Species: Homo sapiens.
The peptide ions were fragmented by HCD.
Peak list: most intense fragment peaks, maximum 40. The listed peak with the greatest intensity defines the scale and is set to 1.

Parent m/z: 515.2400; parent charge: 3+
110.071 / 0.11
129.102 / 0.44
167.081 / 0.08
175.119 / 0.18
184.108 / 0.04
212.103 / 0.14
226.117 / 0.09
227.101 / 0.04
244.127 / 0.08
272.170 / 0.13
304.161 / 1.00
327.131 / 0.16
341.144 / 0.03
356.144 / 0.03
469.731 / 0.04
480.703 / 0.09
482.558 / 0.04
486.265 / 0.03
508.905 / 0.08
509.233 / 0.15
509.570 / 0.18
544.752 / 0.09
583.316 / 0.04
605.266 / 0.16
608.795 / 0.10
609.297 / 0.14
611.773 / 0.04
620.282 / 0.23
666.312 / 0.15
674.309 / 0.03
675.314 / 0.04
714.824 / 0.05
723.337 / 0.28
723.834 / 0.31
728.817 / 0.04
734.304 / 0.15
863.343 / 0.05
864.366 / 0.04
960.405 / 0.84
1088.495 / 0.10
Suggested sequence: PNDKKPEEWDER as its M+1 isotope
Est. probability: 0.90
Chemical formula: C66H99N19O24 | Matched intensity: 83% | Source protein: Calmegin (CLGN, O14967) | Protein positions: 270-281 | Measured neutral mass: 1542.698 Da (M+1 peak)
Fragment ions: 304.161 -> y2 | 960.405 -> y7 | 723.834 -> y11²⁺ iso1 | 723.337 -> y11²⁺ | 620.282 -> b10²⁺ | 509.570 -> precursor-NH3³⁺ iso1 | 175.119 -> y1 | 605.266 -> y4 | 327.131 -> b3 | 666.312 -> y10²⁺ | 734.304 -> y5 | 509.233 -> precursor-NH3³⁺ | 212.103 -> b2 | 609.297 -> y9²⁺ iso1 | 1088.495 -> y8 | 608.795 -> y9²⁺ | 544.752 -> y8²⁺ | 480.703 -> y7²⁺ | 508.905 -> precursor-H2O³⁺ | 244.127 -> int. DK | 714.824 -> y11-NH3²⁺ | 863.343 -> y6 | 482.558 -> y11³⁺ | 469.731 -> b8²⁺ | 583.316 -> b5 | 611.773 -> b10-NH3²⁺ | 184.108 -> a2 | 227.101 -> int. PE | 486.265 -> int. NDKK | 356.144 -> int. PEE